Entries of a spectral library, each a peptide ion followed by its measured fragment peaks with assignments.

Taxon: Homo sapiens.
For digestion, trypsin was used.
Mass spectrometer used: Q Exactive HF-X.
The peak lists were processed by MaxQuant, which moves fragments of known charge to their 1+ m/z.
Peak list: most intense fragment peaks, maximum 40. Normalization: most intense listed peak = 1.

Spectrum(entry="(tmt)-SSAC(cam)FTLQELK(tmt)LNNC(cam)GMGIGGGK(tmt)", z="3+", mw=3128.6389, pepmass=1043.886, m_z=[3129.65,3112.63,2975.53,2972.52,2956.51,1837.03,1723.95,1695.96,1489.75,1406.71,1293.62,1253.60,1124.56,1079.51,1066.65,1026.53,996.51,970.60,905.51,883.42,832.46,788.44,782.37,731.42,717.45,635.30,598.41,547.34,505.32,499.35,490.32,475.27,433.30,404.24,400.28,376.28,317.20,301.21,230.17,173.15], RelativeIntensity=[0.274,0.137,0.078,0.136,0.092,0.066,0.208,0.097,0.140,0.072,0.072,0.075,0.063,0.058,0.068,0.129,0.058,0.069,0.102,0.123,0.483,0.067,0.078,0.410,0.146,0.117,0.140,0.272,0.220,0.206,0.088,0.083,0.065,0.078,0.130,0.457,0.105,0.074,1.000,0.073], ion=["precursor","","","","","b_12","b_11","a_11","","y_12","y_11","b_9","b_8","","","","b_7","","y_8","b_6","","","b_5","","y_6","b_4","","y_4","","","y_3","b_3","y_2","b_2","","y_1","b_1","","whole tag",""])
Match probability: 99%